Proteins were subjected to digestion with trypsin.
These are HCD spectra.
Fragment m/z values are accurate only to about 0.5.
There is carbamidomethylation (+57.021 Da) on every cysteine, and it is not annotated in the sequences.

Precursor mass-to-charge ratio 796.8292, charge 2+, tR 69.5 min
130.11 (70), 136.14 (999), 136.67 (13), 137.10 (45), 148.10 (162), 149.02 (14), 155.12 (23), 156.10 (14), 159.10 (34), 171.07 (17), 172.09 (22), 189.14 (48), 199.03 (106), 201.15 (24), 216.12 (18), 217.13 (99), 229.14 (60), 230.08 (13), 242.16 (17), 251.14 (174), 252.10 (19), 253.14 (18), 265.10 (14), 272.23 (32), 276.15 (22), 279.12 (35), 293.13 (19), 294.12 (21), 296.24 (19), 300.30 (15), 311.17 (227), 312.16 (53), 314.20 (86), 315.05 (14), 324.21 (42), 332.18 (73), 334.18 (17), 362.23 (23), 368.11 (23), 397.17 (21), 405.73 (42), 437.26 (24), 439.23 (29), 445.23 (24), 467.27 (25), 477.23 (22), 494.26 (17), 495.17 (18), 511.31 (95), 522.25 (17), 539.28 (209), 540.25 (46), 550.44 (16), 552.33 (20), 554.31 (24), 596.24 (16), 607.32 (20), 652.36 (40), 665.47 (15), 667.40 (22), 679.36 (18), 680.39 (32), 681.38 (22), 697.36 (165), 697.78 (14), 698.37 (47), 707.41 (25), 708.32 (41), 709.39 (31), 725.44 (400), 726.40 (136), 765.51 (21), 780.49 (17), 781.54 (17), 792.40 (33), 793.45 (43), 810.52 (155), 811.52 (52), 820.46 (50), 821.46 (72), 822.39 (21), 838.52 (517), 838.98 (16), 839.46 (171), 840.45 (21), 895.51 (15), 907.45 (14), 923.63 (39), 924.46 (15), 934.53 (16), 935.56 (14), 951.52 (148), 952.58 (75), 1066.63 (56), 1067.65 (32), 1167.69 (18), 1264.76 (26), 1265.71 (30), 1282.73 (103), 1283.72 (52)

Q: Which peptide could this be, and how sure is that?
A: GNDDHWIIDTDYE
Confidence in the match: firm

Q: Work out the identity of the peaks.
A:
* 148.10 = y1+
* 311.17 = y2+
* 172.09 = b2+
* 539.28 = b5+
* 725.44 = b6+
* 838.52 = b7+
* 951.52 = b8+
* 1066.63 = b9+
* 1282.73 = b11+
* 130.11 = y1-H2O+
* 155.12 = b2-NH3+
* 707.41 = b6-H2O+
* 708.32 = b6-NH3+
* 820.46 = b7-H2O+
* 821.46 = b7-NH3+
* 1264.76 = b11-H2O+
* 1265.71 = b11-NH3+
* 511.31 = a5+
* 697.36 = a6+
* 810.52 = a7+
* 136.14 = Y immonium
* 159.10 = W immonium
* 540.25 = b5+ isotope
* 726.40 = b6+ isotope
* 822.39 = b7-NH3+ isotope
* 952.58 = b8+ isotope
* 1067.65 = b9+ isotope
* 1283.72 = b11+ isotope

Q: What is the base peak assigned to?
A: Ion: Y immonium. m/z: 136.14. Corresponds to the immonium ion of tyrosine.

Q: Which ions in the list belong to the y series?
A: y1 and y2.

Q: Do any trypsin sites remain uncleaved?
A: Missed cleavages: none.

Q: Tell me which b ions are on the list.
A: b2, b5, b6, b7, b8, b9 and b11.